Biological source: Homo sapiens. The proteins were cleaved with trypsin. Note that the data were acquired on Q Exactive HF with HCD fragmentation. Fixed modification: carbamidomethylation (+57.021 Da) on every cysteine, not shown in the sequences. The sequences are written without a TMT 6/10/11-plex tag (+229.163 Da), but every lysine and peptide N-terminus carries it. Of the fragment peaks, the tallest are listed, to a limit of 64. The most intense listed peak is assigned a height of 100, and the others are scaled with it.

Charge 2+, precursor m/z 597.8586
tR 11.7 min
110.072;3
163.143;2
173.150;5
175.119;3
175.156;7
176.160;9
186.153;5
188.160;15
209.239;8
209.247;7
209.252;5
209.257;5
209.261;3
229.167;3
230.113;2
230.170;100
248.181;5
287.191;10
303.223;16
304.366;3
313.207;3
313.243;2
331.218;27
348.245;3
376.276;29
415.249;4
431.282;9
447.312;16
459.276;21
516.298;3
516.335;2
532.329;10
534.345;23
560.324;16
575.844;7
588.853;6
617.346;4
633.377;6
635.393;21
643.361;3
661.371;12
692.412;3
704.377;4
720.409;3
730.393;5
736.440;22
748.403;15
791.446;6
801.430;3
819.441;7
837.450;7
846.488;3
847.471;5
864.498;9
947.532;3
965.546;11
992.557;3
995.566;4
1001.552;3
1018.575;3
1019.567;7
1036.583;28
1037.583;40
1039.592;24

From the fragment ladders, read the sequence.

In neutral form, the 2+ precursor at m/z 597.8586 has a mass of 1193.703 Da.

The y ladder begins at 19.018 (water plus a proton) and is read from the C-terminus:
y1 376.276: +357.258 = K(+229.16)
y2 447.312: +71.036 = A
y3 534.345: +87.033 = S
y4 635.393: +101.048 = T
y5 736.440: +101.047 = T
y6 864.498: +128.058 = Q
Step from the last y ion to MH+: 330.21 = T with the terminal +229.16

b series, N-terminal residue first, counted from a proton (1.007):
b1 331.218: +330.211 = T with the terminal +229.16
b2 459.276: +128.058 = Q
b3 560.324: +101.048 = T
b4 661.371: +101.047 = T
b5 748.403: +87.032 = S
b6 819.441: +71.038 = A
Whole peptide (MH+, less water) minus the last b ion: 357.26 = K(+229.16)

The assignment is TQTTSAK, and calculation gives its mass as 1193.702 Da.

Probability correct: 0.99
Assignments:
ion	m/z
y1	376.276
y2	447.312
y3	534.345
y4	635.393
y5	736.440
y6	864.498
b1	331.218
b2	459.276
b3	560.324
b4	661.371
b5	748.403
b6	819.441
y3-H2O	516.335
y6-H2O	846.488
y6-NH3	847.471
b4-H2O	643.361
b5-H2O	730.393
b6-H2O	801.430
a1	303.223
a2	431.282
a3	532.329
a4	633.377
a5	720.409
a6	791.446
precursor-H2O²⁺	588.853
QT internal	230.113
whole tag	230.170